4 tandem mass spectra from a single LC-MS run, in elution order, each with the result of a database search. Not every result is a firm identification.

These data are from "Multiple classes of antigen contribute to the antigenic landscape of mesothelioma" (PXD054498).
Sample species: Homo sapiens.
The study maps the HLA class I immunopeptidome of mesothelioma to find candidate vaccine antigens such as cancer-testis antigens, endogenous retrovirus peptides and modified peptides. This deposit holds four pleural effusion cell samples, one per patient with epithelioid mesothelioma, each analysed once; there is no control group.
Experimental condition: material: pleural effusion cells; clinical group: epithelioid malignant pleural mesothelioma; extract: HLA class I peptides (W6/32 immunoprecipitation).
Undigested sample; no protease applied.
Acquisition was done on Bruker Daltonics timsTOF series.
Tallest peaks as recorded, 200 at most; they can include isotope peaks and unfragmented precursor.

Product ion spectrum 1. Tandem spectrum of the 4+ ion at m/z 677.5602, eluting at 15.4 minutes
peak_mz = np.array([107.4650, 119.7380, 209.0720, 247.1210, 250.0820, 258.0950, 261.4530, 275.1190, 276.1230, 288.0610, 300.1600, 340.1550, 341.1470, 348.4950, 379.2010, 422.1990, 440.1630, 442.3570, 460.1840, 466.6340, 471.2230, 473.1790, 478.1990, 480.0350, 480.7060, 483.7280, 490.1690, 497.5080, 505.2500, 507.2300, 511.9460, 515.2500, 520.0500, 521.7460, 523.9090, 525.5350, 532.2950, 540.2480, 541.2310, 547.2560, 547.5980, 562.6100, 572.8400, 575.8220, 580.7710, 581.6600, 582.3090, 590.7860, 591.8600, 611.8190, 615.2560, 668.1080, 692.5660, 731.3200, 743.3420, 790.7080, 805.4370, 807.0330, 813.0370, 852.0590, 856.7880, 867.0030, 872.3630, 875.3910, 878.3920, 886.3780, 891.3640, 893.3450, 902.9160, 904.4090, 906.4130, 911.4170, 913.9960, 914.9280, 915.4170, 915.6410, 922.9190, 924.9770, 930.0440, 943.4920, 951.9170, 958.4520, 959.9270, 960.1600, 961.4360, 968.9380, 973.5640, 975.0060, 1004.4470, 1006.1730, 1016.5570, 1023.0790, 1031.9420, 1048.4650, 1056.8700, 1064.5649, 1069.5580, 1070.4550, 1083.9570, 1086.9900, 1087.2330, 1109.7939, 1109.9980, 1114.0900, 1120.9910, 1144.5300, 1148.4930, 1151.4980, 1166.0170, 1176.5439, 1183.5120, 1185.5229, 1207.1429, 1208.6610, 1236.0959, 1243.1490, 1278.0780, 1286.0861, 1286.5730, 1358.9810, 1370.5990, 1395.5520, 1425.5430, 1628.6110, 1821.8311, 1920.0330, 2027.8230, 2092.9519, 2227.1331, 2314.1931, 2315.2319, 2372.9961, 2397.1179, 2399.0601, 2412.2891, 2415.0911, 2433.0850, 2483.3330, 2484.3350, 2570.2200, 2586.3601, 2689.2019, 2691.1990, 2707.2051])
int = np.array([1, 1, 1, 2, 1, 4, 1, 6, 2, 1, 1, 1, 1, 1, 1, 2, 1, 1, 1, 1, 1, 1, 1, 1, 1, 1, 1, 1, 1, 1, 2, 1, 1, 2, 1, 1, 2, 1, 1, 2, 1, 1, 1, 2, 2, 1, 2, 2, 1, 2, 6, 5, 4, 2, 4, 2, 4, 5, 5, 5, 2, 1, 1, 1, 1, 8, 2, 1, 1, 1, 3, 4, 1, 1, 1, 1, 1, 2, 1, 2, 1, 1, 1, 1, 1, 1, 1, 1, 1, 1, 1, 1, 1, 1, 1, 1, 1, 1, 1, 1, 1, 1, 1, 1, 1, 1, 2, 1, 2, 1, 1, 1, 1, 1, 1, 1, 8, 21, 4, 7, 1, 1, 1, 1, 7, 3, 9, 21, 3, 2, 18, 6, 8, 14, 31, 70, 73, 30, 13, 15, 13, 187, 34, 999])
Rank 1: HHPQDRDRYYRNYYGYQGYR
Conf.: low
Competing matches: nothing close
Peak identities:
247.1210	a2
275.1190	b2
276.1230	b2 13C
505.2500	y4-18
521.7460	b8^2
615.2560	b5
743.3420	y6
790.7080	b18^3
886.3780	b7
902.9160	y13-17^2
906.4130	y7
911.4170	y13^2
959.9270	y14-18^2
968.9380	y14^2
1083.9570	b16-18^2
1148.4930	b17-17^2
1176.5439	b18-18^2
1183.5120	y9
1185.5229	b18^2
1821.8311	y13
2092.9519	y15
2415.0911	y18-18
2433.0850	y18
2570.2200	y19
2707.2051	precursor

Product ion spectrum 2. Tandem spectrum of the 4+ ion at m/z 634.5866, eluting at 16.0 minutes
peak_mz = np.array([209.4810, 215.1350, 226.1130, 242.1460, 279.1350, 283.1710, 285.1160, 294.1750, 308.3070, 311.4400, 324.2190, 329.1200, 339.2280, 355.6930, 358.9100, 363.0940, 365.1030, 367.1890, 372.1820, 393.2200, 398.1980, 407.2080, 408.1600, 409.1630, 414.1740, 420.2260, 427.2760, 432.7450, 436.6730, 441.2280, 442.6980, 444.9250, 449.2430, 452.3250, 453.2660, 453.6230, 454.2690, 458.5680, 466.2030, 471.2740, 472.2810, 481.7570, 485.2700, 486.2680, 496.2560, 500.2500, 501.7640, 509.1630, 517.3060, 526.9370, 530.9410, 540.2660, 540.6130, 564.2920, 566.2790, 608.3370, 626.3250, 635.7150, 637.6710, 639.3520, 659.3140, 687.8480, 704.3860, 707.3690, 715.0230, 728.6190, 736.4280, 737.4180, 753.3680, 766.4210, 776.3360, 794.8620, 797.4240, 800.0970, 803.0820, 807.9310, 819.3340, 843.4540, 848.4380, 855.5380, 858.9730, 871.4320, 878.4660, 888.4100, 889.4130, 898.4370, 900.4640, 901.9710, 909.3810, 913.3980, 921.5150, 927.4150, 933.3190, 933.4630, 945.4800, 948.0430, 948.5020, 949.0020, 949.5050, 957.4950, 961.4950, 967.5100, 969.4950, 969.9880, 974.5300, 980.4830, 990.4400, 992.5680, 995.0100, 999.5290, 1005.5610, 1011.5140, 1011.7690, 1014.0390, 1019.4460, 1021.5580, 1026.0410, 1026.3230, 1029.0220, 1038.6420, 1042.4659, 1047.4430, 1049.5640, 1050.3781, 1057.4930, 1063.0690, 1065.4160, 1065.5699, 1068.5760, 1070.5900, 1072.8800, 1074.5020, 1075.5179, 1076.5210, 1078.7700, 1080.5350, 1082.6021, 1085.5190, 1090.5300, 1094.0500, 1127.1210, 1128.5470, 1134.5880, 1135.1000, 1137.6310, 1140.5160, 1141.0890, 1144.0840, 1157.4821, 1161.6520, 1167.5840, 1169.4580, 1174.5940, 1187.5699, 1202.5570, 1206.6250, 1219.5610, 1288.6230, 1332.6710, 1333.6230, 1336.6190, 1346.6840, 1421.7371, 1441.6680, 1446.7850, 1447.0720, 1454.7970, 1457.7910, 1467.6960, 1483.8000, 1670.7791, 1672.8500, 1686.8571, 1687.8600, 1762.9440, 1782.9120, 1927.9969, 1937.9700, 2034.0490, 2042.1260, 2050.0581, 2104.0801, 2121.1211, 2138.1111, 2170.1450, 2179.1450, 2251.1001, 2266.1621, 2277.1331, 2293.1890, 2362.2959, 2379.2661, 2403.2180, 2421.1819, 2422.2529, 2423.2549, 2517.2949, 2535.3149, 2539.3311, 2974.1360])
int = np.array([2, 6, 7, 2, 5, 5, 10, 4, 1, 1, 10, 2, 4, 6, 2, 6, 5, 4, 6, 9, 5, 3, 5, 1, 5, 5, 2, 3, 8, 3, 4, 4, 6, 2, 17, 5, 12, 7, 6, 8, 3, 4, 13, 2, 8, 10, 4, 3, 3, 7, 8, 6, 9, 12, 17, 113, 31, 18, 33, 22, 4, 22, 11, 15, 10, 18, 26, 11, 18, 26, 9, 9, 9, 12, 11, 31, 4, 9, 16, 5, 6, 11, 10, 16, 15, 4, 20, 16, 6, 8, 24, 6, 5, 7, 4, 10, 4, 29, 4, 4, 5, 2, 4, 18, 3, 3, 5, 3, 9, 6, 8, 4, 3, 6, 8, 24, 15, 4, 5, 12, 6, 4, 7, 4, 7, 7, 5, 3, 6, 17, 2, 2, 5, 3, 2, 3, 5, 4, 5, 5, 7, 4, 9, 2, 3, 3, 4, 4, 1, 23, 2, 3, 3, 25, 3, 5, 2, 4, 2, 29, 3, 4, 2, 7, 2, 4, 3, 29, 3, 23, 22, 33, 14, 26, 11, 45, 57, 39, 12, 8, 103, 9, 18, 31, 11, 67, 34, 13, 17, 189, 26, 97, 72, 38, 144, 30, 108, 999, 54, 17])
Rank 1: IENKIESHRHELQGQKPLLEH
Conf.: high
Competing matches: nothing close
Calculated mass: 2534.3354 Da; Bond coverage: 13 of 20; Residues whose order the peaks leave open: E6-E11, P17-L18, E20-H21
Peak identities:
215.1350	a2
285.1160	y2
355.6930	b6-17^2
372.1820	int ENK
398.1980	y3
432.7450	y7^2
452.3250	int KPLL
453.2660	int PLLE
458.5680	b11^3
485.2700	b4
486.2680	b4 13C
496.2560	b12^3
608.3370	y5
736.4280	y6
797.4240	b7-17
807.9310	b13^2
900.4640	b15^2
921.5150	y8
933.4630	b8-18
969.4950	y16^2
1026.0410	y17^2
1049.5640	y9
1090.5300	b9-17
1782.9120	b15-17
1927.9969	b16
1937.9700	y16
2034.0490	y17-17
2121.1211	b18-17
2138.1111	b18
2179.1450	y18
2293.1890	y19
2362.2959	b20-18
2422.2529	y20
2423.2549	y20 13C
2535.3149	precursor

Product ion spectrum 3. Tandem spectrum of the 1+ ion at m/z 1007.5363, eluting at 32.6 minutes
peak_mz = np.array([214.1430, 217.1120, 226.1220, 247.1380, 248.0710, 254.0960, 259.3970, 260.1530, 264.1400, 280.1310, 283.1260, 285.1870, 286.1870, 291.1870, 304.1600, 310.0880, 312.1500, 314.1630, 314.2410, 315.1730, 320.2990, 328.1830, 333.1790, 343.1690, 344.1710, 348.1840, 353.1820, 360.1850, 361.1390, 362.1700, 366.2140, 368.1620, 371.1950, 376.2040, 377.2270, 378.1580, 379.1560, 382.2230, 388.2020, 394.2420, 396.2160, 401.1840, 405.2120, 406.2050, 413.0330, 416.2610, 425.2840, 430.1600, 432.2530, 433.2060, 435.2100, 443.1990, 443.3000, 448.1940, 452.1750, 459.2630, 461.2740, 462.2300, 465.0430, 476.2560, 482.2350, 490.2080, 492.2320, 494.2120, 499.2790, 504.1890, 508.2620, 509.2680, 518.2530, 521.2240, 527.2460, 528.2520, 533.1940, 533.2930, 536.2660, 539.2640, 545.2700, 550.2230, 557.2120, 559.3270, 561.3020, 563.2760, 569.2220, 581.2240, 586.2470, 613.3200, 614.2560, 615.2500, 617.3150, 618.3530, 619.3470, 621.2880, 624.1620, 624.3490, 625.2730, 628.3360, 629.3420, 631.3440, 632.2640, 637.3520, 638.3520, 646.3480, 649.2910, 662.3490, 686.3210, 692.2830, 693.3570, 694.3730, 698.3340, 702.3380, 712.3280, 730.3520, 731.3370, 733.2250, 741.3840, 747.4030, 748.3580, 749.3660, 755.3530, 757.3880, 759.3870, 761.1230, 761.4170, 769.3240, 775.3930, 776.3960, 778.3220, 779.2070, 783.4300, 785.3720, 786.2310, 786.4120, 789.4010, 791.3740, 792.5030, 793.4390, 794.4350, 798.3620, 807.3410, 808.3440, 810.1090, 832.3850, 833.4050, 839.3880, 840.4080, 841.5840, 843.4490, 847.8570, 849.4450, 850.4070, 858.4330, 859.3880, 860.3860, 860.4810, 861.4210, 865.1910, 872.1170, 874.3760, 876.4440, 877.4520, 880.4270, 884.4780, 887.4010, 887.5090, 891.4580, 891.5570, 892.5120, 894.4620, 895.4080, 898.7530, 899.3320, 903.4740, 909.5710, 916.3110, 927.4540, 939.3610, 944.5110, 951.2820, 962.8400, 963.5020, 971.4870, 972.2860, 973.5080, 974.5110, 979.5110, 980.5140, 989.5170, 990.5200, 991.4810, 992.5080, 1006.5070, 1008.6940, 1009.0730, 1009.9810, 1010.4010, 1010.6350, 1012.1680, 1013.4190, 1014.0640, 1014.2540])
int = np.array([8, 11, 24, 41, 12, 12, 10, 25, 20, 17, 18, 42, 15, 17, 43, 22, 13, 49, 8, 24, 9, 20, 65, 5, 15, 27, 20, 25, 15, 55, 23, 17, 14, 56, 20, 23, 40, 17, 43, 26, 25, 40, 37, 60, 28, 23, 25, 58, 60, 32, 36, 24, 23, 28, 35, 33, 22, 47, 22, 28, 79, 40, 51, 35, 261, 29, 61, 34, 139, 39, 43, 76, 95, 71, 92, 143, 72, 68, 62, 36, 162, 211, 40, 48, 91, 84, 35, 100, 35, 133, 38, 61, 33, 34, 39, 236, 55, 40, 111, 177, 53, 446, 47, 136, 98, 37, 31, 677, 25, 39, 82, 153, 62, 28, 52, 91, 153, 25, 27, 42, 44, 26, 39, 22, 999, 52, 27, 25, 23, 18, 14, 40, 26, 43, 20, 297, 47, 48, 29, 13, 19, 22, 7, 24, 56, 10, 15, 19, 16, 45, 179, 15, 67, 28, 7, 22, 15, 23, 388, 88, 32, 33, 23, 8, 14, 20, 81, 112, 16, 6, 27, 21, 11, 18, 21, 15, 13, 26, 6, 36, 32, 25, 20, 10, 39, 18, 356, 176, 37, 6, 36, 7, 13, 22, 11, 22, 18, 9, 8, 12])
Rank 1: DVVGKFETL
Conf.: very high
Competing matches: nothing close
Calculated mass: 1006.5335 Da; Bond coverage: 8 of 8; Residues whose order the peaks leave open: none
Peak identities:
285.1870	int VGK
286.1870	int VGK 13C
314.1630	b3
353.1820	b4-18
371.1950	b4
378.1580	int FET
405.2120	int KFE
432.2530	int VGKF
462.2300	int GKFE
499.2790	b5
618.3530	a6
619.3470	y5-18
628.3360	b6-18
629.3420	b6-18 13C
637.3520	y5
638.3520	y5 13C
646.3480	b6
694.3730	y6
747.4030	a7
757.3880	b7-18
775.3930	b7
776.3960	b7 13C
793.4390	y7
794.4350	y7 13C
858.4330	b8-18
876.4440	b8
877.4520	b8 13C
892.5120	y8
989.5170	precursor-18
990.5200	precursor-18 13C

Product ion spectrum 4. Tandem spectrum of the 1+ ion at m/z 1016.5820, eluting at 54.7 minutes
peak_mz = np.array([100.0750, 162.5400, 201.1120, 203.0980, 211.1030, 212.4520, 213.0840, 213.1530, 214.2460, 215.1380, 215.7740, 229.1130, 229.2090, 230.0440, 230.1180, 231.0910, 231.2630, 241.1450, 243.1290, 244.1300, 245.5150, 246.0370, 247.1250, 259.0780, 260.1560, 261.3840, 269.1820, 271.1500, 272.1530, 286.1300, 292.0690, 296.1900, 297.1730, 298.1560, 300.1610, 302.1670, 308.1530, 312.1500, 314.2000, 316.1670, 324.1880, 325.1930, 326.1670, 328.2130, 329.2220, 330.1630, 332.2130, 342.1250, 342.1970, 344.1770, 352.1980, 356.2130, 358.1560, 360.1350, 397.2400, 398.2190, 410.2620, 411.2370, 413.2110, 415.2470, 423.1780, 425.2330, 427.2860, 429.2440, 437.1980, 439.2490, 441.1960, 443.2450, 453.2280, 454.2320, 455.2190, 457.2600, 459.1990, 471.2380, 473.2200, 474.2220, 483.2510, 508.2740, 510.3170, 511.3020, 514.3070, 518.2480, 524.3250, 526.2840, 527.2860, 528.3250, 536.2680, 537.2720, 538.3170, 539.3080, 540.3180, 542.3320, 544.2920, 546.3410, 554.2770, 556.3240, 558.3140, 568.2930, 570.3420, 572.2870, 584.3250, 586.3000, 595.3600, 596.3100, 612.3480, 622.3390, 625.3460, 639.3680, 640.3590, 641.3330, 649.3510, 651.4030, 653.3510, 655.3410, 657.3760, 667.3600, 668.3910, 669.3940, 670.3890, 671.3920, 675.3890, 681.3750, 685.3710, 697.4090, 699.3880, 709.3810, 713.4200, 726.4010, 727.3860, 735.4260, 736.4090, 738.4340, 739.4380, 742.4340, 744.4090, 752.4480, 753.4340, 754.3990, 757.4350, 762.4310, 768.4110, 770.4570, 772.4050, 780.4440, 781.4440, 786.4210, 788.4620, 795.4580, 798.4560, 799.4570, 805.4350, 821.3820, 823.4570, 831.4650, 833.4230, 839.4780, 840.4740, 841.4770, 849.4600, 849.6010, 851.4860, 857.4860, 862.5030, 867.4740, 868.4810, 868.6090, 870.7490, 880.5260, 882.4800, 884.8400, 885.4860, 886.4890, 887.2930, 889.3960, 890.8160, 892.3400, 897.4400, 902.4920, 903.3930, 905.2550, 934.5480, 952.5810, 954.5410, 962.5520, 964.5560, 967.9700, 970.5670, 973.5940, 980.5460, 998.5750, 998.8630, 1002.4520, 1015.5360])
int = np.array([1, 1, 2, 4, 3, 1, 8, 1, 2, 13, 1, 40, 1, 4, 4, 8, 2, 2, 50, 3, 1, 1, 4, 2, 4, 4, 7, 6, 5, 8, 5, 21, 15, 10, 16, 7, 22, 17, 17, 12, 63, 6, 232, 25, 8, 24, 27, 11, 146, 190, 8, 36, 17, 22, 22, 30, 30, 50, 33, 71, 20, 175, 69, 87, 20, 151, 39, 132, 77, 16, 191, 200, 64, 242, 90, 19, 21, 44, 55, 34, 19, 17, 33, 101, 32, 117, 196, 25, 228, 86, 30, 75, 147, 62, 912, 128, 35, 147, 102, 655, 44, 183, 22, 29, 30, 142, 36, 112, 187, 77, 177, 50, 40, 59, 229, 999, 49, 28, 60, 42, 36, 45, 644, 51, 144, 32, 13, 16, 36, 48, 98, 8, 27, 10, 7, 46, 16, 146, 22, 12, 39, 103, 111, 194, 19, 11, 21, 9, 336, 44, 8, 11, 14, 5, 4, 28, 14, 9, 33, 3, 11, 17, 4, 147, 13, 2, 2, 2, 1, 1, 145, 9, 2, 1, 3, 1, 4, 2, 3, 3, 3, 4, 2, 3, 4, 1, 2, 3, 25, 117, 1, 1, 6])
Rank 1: EVIETLLSL
Conf.: very high
Competing matches: nothing close
Calculated mass: 1015.5801 Da; Bond coverage: 7 of 8; Residues whose order the peaks leave open: E1-V2
Peak identities:
203.0980	int ET-28
213.0840	int ET-18
213.1530	int VI
215.1380	int TL
229.1130	b2
230.1180	b2 13C
231.0910	int ET
243.1290	int IE
244.1300	int IE 13C
314.2000	a3
326.1670	int IET-18
328.2130	int TLL
329.2220	int TLL 13C
332.2130	y3
342.1970	b3
344.1770	int IET
415.2470	int TLLS
427.2860	y4-18
443.2450	a4
453.2280	b4-18
454.2320	b4-18 13C
457.2600	int IETL
471.2380	b4
528.3250	y5-18
544.2920	a5
546.3410	y5
554.2770	b5-18
572.2870	b5
657.3760	y6-18
667.3600	b6-18
675.3890	y6
685.3710	b6
770.4570	y7-18
780.4440	b7-18
781.4440	b7-18 13C
788.4620	y7
798.4560	b7
799.4570	b7 13C
857.4860	a8
867.4740	b8-18
868.4810	b8-18 13C
885.4860	b8
886.4890	b8 13C
998.5750	precursor-18